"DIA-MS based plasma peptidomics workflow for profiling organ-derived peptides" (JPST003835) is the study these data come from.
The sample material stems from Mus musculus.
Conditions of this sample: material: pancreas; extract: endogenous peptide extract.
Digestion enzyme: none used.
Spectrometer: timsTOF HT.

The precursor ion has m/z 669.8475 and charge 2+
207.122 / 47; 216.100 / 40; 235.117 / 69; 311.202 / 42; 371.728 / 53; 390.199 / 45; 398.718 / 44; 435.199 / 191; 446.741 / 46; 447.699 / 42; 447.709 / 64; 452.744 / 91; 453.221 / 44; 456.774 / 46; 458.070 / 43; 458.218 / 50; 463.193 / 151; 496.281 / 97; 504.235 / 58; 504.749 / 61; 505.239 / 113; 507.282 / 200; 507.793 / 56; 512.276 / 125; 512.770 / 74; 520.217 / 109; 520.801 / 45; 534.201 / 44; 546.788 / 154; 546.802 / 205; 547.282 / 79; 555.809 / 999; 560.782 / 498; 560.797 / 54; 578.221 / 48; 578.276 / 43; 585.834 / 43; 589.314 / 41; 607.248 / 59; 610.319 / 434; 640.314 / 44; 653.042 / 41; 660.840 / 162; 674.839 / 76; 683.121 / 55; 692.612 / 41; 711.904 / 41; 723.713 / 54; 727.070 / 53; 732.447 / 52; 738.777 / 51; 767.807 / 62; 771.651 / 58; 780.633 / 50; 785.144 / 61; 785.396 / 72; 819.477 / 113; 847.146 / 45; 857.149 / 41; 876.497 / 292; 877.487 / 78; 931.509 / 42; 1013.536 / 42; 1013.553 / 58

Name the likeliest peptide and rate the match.
(+42.01)-GEPHGSMRILVT
Estimated confidence: 99%

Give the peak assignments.
int. PH-CO at 207.122, int. PH at 235.117, a4 at 435.199, b8(2+) at 447.699, b4 at 463.193, b9(2+) at 504.235, y9(2+) at 507.282, b5 at 520.217, y10-H2O(2+) at 546.802, y10(2+) at 555.809, b10(2+) at 560.782, b6 at 607.248, b11(2+) at 610.319, precursor-H2O(2+) at 660.840, y6 at 732.447, y7 at 819.477, y8 at 876.497, y9 at 1013.553